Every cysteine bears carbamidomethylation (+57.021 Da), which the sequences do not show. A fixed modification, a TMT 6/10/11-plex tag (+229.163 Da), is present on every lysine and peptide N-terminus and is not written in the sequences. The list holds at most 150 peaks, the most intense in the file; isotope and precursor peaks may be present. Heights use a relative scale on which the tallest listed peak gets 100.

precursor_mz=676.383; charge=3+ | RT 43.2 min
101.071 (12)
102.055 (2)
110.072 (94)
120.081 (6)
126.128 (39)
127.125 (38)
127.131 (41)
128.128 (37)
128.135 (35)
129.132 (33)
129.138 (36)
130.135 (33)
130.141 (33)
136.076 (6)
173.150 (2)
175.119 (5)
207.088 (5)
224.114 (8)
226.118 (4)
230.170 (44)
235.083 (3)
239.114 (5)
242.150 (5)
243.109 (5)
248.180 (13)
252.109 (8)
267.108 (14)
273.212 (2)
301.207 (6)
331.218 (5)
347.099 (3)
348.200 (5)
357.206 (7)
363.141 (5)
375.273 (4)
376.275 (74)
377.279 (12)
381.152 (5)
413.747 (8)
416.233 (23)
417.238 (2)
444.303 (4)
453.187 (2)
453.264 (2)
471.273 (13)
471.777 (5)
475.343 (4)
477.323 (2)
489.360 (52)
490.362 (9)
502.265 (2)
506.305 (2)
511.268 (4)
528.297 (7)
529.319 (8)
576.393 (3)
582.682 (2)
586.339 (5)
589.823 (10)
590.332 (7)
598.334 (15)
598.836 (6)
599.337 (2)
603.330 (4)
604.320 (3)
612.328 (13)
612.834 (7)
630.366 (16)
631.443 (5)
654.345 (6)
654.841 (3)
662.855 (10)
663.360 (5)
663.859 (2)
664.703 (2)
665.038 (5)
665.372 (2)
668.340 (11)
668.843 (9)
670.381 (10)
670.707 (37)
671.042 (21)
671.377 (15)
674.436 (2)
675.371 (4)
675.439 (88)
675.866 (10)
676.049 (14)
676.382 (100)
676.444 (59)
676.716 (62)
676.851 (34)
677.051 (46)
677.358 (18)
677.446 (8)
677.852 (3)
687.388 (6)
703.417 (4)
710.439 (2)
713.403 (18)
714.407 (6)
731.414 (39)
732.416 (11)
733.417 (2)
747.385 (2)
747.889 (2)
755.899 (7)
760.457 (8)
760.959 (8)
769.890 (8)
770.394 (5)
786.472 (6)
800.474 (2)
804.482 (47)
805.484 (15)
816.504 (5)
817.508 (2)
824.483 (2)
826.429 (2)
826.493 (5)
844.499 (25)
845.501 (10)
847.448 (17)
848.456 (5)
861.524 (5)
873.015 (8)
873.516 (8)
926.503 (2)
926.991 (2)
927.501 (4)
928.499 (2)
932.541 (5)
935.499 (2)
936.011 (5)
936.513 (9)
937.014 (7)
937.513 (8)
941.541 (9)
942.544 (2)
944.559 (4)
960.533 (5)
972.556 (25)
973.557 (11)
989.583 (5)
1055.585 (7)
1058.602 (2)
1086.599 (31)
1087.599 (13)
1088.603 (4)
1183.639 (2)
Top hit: ADLTTLQNHEWIK, 0.99
Calculated monoisotopic mass: 2026.1253 Da; Source protein: mitogen-activated protein kinase kinase (A0A0U1WR14); Residues: 362-374; Measured neutral mass: 2026.127 Da
Peak labels:
* 101.07 = imm. Q
* 102.06 = imm. E
* 110.07 = imm. H
* 126.13 = reporter
* 127.13 = reporter
* 127.13 = reporter
* 128.13 = reporter
* 128.14 = reporter
* 129.13 = reporter
* 129.14 = reporter
* 130.14 = reporter
* 130.14 = reporter
* 224.11 = int(NH-CO)
* 230.17 = tag ion
* 239.11 = int(HE-CO)
* 242.15 = int(LQ)
* 243.11 = int(QN)
* 252.11 = int(NH)
* 267.11 = int(HE)
* 273.21 = a1
* 301.21 = b1
* 363.14 = int(NHE-H2O)
* 376.28 = y1
* 377.28 = y1 13C
* 381.15 = int(NHE)
* 416.23 = b2
* 417.24 = b2 13C
* 453.19 = int(HEW)
* 471.27 = y5(2+)
* 471.78 = y5(2+) 13C
* 489.36 = y2
* 490.36 = y2 13C
* 528.30 = y6(2+)
* 529.32 = b3
* 603.33 = b9-H2O(2+)
* 612.33 = b9(2+)
* 612.83 = b9(2+) 13C
* 630.37 = b4
* 668.34 = b10-NH3(2+)
* 668.84 = b10-NH3(2+) 13C
* 670.38 = parent-H2O(3+)
* 670.71 = parent-NH3(3+)
* 671.04 = parent-NH3(3+) 13C
* 671.38 = parent-NH3(3+) 13C2
* 676.38 = parent(3+)
* 676.72 = parent(3+) 13C
* 677.05 = parent(3+) 13C2
* 703.42 = a5
* 713.40 = b5-H2O
* 714.41 = b5-H2O 13C
* 731.41 = b5
* 732.42 = b5 13C
* 733.42 = b5 13C2
* 769.89 = b11(2+)
* 770.39 = b11(2+) 13C
* 786.47 = y4-H2O
* 804.48 = y4
* 805.48 = y4 13C
* 816.50 = a6
* 817.51 = a6 13C
* 826.43 = b12(2+)
* 826.49 = b6-H2O
* 844.50 = b6
* 845.50 = b6 13C
* 941.54 = y5
* 942.54 = y5 13C
* 944.56 = a7
* 972.56 = b7
* 973.56 = b7 13C
* 1055.59 = y6
* 1058.60 = a8
* 1086.60 = b8
* 1087.60 = b8 13C
* 1088.60 = b8 13C2
* 1183.64 = y7

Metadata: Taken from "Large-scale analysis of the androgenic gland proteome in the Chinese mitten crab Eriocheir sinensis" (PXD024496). Taxon: Eriocheir sinensis. Androgenic glands ground in liquid nitrogen, sonicated in lysis buffer, proteins digested; peptides likely fractionated and analysed by LC-MS/MS on a Q Exactive HF. Conditions of this sample: material: androgenic gland. Proteolytic enzyme: trypsin. Run on Q Exactive HF, fragmented with HCD.